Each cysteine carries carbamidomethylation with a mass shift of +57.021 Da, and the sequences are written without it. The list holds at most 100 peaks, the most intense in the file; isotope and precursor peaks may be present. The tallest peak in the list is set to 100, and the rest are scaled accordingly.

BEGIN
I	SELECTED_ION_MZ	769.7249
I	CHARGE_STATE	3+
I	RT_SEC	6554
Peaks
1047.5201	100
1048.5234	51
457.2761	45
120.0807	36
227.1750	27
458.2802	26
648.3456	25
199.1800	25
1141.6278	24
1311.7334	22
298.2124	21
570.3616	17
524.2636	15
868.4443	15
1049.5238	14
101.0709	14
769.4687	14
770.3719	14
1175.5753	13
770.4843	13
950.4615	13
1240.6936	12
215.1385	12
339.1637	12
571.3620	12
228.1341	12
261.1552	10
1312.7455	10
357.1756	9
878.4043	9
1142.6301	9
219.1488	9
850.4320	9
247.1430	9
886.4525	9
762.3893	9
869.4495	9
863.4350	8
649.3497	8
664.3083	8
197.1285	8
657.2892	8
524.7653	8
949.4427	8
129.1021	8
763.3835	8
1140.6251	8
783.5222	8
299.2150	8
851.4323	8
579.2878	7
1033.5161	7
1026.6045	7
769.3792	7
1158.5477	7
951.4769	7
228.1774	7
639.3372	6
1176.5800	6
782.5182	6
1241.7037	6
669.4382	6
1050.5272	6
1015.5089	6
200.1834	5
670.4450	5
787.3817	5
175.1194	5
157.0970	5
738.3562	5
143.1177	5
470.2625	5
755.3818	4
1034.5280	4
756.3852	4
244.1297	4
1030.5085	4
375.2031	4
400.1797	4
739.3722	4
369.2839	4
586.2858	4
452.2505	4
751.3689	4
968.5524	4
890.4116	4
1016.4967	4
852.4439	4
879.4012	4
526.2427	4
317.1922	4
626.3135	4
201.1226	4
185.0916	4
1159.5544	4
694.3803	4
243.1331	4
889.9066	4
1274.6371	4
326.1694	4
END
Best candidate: EINLSETVFVQPSTNPAYAAR (confidence 50%) / ELNLSETVFVQPSTNPAYAAR (confidence 50%)
Leucine and isoleucine cannot be told apart here.
Neutral mass: 2306.153 Da
Marked peaks, taking the likeliest candidate: 101.0709 -> Imm-Q; 120.0807 -> Imm-F; 157.0970 -> internal PS-CO; 175.1194 -> y1; 185.0916 -> internal PS; 201.1226 -> internal LS; 215.1385 -> a2; 219.1488 -> internal VF-CO; 228.1341 -> internal IN; 243.1331 -> b2; 247.1430 -> internal VF; 317.1922 -> y3; 339.1637 -> b3-H2O; 357.1756 -> b3; 375.2031 -> internal FVQ; 400.1797 -> internal PSTN; 452.2505 -> b4-H2O; 470.2625 -> b4; 524.2636 -> y10 2+; 524.7653 -> y10 2+ isotope; 579.2878 -> y11-H2O 2+; 648.3456 -> y6; 649.3497 -> y6 isotope; 762.3893 -> y7; 787.3817 -> b7; 863.4350 -> y8; 868.4443 -> b8-H2O; 869.4495 -> b8-H2O isotope; 886.4525 -> b8; 950.4615 -> y9; 1015.5089 -> b9-H2O; 1016.4967 -> b9-NH3; 1033.5161 -> b9; 1034.5280 -> b9 isotope; 1047.5201 -> y10; 1048.5234 -> y10 isotope; 1049.5238 -> y10 2nd isotope; 1050.5272 -> y10 3rd isotope; 1158.5477 -> y11-NH3; 1159.5544 -> y11-NH3 isotope; 1175.5753 -> y11; 1176.5800 -> y11 isotope; 1274.6371 -> y12
Another precursor seems to contribute: LLAVDNELVLPVNK [z=2] - 227.1750 -> b2; 261.1552 -> y2; 298.2124 -> b3; 457.2761 -> y4; 570.3616 -> y5; 1140.6251 -> y10

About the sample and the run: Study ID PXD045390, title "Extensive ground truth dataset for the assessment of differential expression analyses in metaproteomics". The digestion used trypsin. Note that the data were acquired on Orbitrap Exploris 480 with HCD fragmentation.